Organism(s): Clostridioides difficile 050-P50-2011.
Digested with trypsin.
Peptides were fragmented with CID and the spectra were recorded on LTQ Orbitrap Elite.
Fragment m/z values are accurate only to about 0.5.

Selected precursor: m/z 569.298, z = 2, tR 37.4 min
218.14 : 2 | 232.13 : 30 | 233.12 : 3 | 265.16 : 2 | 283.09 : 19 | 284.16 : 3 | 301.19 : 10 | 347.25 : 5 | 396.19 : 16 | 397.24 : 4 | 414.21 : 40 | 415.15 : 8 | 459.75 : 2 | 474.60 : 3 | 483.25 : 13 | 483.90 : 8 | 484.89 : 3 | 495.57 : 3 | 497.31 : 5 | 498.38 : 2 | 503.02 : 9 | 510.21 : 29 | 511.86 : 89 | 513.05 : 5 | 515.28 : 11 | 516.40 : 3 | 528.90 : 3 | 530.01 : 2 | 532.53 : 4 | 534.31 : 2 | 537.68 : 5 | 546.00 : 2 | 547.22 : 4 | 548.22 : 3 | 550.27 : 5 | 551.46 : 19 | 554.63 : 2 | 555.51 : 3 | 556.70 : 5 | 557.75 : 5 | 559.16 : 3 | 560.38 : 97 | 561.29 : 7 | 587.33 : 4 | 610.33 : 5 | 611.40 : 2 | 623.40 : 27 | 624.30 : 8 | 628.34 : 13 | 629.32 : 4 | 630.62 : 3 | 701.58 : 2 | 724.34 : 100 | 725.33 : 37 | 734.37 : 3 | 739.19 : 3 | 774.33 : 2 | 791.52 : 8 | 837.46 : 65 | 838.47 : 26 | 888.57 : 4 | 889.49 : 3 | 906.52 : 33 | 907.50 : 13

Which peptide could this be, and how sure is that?
1. DGKLTLYDGR (near certain)

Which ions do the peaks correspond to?
724.34 y6, 560.38 precursor-H2O(2+), 511.86 y9(2+), 837.46 y7, 414.21 b4, 725.33 y6 iso1, 906.52 b8, 232.13 y2, 510.21 y4, 623.40 y5, 838.47 y7 iso1, 283.09 b3-H2O, 396.19 b4-H2O, 483.25 y8(2+), 628.34 b6, 907.50 b8 iso1, 515.28 b5, 301.19 b3, 503.02 y9-H2O(2+), 624.30 y5 iso1, 791.52 b7, 415.15 b4 iso1, 347.25 y3, 610.33 b6-H2O, 497.31 b5-H2O, 629.32 b6 iso1, 516.40 b5 iso1, 774.33 b7-NH3